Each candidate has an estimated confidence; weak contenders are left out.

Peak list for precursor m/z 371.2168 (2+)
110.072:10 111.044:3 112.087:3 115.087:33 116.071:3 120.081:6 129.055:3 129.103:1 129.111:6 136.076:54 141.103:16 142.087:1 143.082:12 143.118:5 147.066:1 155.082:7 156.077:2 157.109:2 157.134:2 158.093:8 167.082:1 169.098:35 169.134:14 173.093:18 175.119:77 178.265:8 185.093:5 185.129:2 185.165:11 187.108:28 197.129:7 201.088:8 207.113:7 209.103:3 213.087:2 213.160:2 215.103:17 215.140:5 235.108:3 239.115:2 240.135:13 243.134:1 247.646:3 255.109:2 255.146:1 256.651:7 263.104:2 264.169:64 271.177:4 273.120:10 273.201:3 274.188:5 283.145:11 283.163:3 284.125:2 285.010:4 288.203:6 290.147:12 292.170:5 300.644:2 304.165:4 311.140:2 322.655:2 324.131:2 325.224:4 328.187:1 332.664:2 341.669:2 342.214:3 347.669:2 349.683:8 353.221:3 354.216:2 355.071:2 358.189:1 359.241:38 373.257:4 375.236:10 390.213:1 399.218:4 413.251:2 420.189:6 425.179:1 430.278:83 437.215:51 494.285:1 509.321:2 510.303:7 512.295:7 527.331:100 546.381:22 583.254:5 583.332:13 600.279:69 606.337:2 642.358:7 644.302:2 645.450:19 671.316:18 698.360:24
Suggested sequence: VDPAAIR
How sure: firm
Other candidates: none in contention
Mods: none
Molecular formula: C32H56N10O10
Theoretical neutral mass: 740.4181 Da
Precursor mass error: +1.3 ppm
Matched intensity: 41%
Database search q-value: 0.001
Species: Rhizobium etli
Interpreted peaks: 175.12 y1, 288.20 y2, 359.24 y3, 430.28 y4, 527.33 y5, 264.17 y5^2, 642.36 y6, 215.10 b2, 157.11 y1-H2O, 158.09 y1-NH3, 271.18 y2-NH3, 342.21 y3-NH3, 413.25 y4-NH3, 510.30 y5-NH3, 187.11 a2, 240.14 int. PAA, 284.13 int. DPA, 353.22 int. PAAI, 112.09 imm R-NH3
Further peaks fit a co-eluting peptide: AELVDAHTVR [z=3] - 201.09 b2, 274.19 y2, 375.24 y3, 512.30 y4, 583.33 y5, 698.36 y6

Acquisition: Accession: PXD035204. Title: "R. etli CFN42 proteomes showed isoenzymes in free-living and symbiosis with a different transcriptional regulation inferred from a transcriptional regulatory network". Biological source: Rhizobium etli CFN 42. Experimental condition: strain: CFN42; material: free-living cells; setting: free-living culture; time: 6 h growth; medium: minimal medium with ammonium chloride and succinate. The digest was prepared with trypsin. Data were collected with HCD fragmentation on LTQ.